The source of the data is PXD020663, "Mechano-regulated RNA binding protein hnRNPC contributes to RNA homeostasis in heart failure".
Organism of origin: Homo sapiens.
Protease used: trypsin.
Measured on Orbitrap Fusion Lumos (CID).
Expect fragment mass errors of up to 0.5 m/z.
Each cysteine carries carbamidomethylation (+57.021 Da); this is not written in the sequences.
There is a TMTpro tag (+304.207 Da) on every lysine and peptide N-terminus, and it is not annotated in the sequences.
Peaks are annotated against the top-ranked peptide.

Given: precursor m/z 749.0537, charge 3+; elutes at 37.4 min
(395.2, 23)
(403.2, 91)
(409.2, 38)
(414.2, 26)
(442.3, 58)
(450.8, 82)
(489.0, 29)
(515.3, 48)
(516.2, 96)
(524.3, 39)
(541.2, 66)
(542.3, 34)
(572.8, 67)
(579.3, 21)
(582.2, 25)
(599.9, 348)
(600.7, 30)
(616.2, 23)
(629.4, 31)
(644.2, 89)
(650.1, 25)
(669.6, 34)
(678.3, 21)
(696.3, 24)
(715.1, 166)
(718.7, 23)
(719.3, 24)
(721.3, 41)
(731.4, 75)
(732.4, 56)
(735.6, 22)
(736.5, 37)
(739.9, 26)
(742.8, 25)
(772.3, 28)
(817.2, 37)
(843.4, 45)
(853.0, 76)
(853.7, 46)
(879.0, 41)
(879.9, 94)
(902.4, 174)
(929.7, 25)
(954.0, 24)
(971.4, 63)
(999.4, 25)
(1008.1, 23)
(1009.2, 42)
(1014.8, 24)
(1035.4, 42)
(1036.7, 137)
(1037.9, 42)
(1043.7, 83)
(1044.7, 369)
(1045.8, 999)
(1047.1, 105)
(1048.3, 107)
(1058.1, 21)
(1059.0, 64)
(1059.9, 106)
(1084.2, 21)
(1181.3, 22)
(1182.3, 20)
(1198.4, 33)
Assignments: y4 (489.0), y11 (1198.4), y11 2+ (599.9), y13 2+ +TE (715.1), y15 2+ +FE (853.0), y16 2+ +V (902.4), b1 +H (442.3), b2 +V (541.2), b4 +FE (817.2), b8 2+ (629.4), b13 2+ (879.0), b5-H2O 2+ (450.8), a1 (414.2)
Putative peptide: HVFETEPLQASGRPCGR
Confidence: 99%
Monoisotopic mass: 2244.1394 Da; Error: -0.1 ppm; Intensity explained: 24%; From protein: Xin actin-binding repeat-containing protein 1 (XIRP1, Q702N8); Location: 661-677; Neutral mass: 2244.139 Da; Residues the ladder does not order: F3-E4, T5-E6, P7-L8, Q9-R13, P14-R17